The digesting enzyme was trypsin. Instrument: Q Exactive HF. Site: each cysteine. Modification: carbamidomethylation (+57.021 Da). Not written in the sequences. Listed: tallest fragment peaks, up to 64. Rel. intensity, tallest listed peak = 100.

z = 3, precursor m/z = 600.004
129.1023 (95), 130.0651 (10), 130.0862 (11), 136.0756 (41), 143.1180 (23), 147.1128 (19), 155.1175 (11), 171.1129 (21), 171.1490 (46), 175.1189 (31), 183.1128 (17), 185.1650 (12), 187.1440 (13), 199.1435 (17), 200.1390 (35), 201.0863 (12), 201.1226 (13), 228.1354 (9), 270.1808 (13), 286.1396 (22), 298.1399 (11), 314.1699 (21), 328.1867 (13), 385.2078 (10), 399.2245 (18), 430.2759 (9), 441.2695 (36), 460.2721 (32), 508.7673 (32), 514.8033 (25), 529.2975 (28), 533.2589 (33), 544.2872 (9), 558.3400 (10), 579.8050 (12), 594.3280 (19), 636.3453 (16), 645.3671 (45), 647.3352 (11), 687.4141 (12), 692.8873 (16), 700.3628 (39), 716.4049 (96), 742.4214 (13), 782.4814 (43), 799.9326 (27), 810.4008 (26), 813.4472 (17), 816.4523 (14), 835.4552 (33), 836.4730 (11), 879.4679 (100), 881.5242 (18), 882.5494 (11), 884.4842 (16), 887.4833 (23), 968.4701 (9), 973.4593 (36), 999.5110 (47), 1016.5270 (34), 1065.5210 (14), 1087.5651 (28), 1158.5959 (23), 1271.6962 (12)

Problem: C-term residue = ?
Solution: R (arginine).

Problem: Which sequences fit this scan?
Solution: KADVILAAHYASQAALR (99%)

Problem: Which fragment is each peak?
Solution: imm. Y 136.0756; y1 175.1189; b2-NH3 183.1128; b2 200.1390; int. ADV 286.1396; b3-NH3 298.1399; int. DVI 328.1867; int. ADVI 399.2245; y4 430.2759; int. DVIL 441.2695; b9++ 460.2721; y9++ 508.7673; y10++ 544.2872; y5 558.3400; y11++ 579.8050; p-NH3+++ 594.3280; y12++ 636.3453; y6 645.3671; y13++ 692.8873; y7 716.4049; y14++ 742.4214; b8 782.4814; y15++ 799.9326; y16++ 835.4552; y8 879.4679; y9-NH3 999.5110; y9 1016.5270; y10 1087.5651; y11 1158.5959; y12 1271.6962

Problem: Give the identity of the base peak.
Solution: What appears at m/z 879.4679 is y8, namely the last 8 residues (YASQAALR), charge 1+.